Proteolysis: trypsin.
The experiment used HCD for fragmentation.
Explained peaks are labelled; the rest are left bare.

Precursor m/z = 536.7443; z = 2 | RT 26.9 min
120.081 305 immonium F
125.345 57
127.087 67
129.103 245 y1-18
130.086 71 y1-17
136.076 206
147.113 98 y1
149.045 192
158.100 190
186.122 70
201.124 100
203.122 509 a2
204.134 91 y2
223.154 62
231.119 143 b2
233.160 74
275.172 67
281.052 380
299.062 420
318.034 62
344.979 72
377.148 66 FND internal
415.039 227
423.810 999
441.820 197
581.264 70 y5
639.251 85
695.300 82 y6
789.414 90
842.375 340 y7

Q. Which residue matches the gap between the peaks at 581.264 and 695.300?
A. They sit 114.036 apart, and that matches asparagine (N) (residue mass 114.043).

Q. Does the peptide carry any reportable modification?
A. No, nothing to report.

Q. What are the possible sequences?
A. MVFNDFDGK
Match confidence: 99%
Alternatives: n/a

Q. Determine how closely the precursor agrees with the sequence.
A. Compared with the calculated m/z (536.7420), the error amounts to +4.2 ppm.

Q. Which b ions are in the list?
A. b2.